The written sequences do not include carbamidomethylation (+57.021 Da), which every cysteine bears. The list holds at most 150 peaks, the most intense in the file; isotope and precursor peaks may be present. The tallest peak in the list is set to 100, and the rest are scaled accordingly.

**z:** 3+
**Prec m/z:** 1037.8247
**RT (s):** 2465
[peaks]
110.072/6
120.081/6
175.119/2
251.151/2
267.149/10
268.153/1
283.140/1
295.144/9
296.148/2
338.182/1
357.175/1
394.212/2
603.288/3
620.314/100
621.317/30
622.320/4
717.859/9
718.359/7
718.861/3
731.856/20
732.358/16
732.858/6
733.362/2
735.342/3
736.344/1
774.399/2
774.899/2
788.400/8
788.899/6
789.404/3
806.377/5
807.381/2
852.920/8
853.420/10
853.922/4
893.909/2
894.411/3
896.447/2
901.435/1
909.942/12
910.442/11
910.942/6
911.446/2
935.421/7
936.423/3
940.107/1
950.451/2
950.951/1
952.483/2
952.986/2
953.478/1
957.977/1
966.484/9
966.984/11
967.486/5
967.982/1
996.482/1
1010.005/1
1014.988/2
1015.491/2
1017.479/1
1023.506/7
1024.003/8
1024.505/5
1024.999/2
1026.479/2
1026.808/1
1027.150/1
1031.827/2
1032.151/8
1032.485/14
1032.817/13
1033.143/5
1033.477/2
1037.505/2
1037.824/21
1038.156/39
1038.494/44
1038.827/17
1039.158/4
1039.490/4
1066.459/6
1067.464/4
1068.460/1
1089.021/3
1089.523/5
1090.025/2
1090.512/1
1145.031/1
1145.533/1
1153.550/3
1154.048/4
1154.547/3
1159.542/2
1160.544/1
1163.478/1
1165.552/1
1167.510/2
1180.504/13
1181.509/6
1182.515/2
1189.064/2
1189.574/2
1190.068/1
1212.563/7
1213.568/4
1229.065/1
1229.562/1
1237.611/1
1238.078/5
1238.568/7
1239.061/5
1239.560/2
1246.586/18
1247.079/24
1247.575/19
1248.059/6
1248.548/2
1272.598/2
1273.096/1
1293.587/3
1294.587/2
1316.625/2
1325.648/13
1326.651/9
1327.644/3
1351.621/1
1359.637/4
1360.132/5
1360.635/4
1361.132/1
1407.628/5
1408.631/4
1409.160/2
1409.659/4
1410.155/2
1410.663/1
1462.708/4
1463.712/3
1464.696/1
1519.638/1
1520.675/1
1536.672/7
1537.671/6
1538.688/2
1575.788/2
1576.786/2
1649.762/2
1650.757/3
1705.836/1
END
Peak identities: 175.119 is y1 +R, 338.182 is y2 +Y, 620.314 is y5 +PGQ, 735.342 is y6 +D, 806.377 is y7 +A, 935.421 is y8 +E, 1066.459 is y9 +M, 1180.504 is y10 +N, 1293.587 is y11 +L, 1407.628 is y12 +N, 1536.672 is y13 +E, 1649.762 is y14 +I, 893.909 is y15²⁺ +H, 950.451 is y16²⁺ +L, 1272.598 is y22²⁺, 1359.637 is y24²⁺ +SS, 1409.160 is y25²⁺ +V, 295.144 is b2 +FF, 394.212 is b3 +V, 996.482 is b9, 1212.563 is b11 +SE, 1325.648 is b12 +L, 1462.708 is b13 +H, 731.856 is b13²⁺, 1575.788 is b14 +I, 788.400 is b14²⁺, 852.920 is b15²⁺ +E, 909.942 is b16²⁺ +N, 966.484 is b17²⁺ +L, 1023.506 is b18²⁺ +N, 1089.021 is b19²⁺ +M, 1153.550 is b20²⁺ +E, 1189.064 is b21²⁺ +A, 1246.586 is b22²⁺ +D, 603.288 is y5-NH3, 1163.478 is y10-NH3, 1519.638 is y13-NH3, 901.435 is b16-NH3²⁺, 957.977 is b17-NH3²⁺, 1145.031 is b20-NH3²⁺, 267.149 is a2, 1031.827 is precursor-H2O³⁺, 1032.151 is precursor-NH3³⁺, 1037.824 is precursor³⁺, 251.151 is LH internal, 283.140 is PGQ internal, 357.175 is IEN internal, 110.072 is imm. H, 120.081 is imm. F, 268.153 is a2 13C, 296.148 is b2 13C, 621.317 is y5 13C, 622.320 is y5 13C2, 732.358 is b13²⁺ 13C, 732.858 is b13²⁺ 13C2, 733.362 is b13²⁺ 13C3, 736.344 is y6 13C, 788.899 is b14²⁺ 13C, 789.404 is b14²⁺ 13C2, 807.381 is y7 13C, 853.420 is b15²⁺ 13C, 853.922 is b15²⁺ 13C2, 894.411 is y15²⁺ 13C, 910.442 is b16²⁺ 13C, 910.942 is b16²⁺ 13C2, 911.446 is b16²⁺ 13C3, 936.423 is y8 13C, 950.951 is y16²⁺ 13C, 966.984 is b17²⁺ 13C, 967.486 is b17²⁺ 13C2, 967.982 is b17²⁺ 13C3, 1024.003 is b18²⁺ 13C, 1024.505 is b18²⁺ 13C2, 1024.999 is b18²⁺ 13C3, 1032.485 is precursor-NH3³⁺ 13C, 1032.817 is precursor-NH3³⁺ 13C2, 1033.143 is precursor-NH3³⁺ 13C3, 1038.156 is precursor³⁺ 13C, 1038.494 is precursor³⁺ 13C2, 1038.827 is precursor³⁺ 13C3, 1067.464 is y9 13C, 1068.460 is y9 13C2, 1089.523 is b19²⁺ 13C, 1090.025 is b19²⁺ 13C2, 1145.533 is b20-NH3²⁺ 13C, 1154.048 is b20²⁺ 13C, 1154.547 is b20²⁺ 13C2, 1181.509 is y10 13C, 1182.515 is y10 13C2, 1189.574 is b21²⁺ 13C, 1190.068 is b21²⁺ 13C2, 1213.568 is b11 13C, 1247.079 is b22²⁺ 13C, 1247.575 is b22²⁺ 13C2, 1273.096 is y22²⁺ 13C, 1294.587 is y11 13C, 1326.651 is b12 13C, 1327.644 is b12 13C2, 1360.132 is y24²⁺ 13C, 1360.635 is y24²⁺ 13C2, 1361.132 is y24²⁺ 13C3, 1408.631 is y12 13C, 1409.659 is y25²⁺ 13C, 1410.155 is y25²⁺ 13C2, 1410.663 is y25²⁺ 13C3, 1463.712 is b13 13C, 1537.671 is y13 13C, 1576.786 is b14 13C, 1650.757 is y14 13C
Potential peptides:
1. FFVSSSQGRSELHIENLNMEADPGQYR: 0.99
PTMs: none
Elemental formula: C134H203N39O45S
Share of listed intensity explained: 88%
Organism: Homo sapiens
Observed mass: 3110.452 Da
Order not fixed by the main ion series: S6-R9, S10-E11, P23-Q25

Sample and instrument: Species sampled: Homo sapiens. Digested with trypsin. Method used for fragmentation: HCD.